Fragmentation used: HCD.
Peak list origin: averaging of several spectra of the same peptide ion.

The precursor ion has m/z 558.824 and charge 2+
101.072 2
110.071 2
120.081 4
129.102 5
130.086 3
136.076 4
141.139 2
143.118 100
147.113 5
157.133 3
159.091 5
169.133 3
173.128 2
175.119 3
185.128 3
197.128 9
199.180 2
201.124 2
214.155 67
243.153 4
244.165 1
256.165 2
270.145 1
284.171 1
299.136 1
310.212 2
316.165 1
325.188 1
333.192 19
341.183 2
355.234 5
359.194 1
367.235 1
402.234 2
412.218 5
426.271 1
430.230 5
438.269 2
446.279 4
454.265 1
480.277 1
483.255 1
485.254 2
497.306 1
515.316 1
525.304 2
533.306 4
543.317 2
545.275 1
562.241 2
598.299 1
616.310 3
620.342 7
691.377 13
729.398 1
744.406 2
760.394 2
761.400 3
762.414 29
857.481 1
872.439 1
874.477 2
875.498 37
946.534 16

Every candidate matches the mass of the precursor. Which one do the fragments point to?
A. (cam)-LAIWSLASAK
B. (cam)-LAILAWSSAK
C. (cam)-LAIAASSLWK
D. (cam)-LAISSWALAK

Chosen: C ((cam)-LAIAASSLWK). Matched fragment ions of the b and y series: 6 for A, 6 for B, 12 for C and 6 for D.

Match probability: 99%
Peak annotations: 129.10 = y1-H2O; 130.09 = y1-NH3; 143.12 = a1; 147.11 = y1; 157.13 = int. AI-CO; 159.09 = W immonium; 173.13 = int. SL-CO; 185.13 = int. AI; 201.12 = int. SL; 214.16 = a2; 256.17 = int. AIA; 316.17 = y2-NH3; 333.19 = y2; 355.23 = b3; 359.19 = int. ASSL; 426.27 = b4; 446.28 = y3; 497.31 = b5; 533.31 = y4; 620.34 = y5; 691.38 = y6; 744.41 = y7-H2O; 762.41 = y7; 857.48 = y8-H2O; 875.50 = y8; 946.53 = y9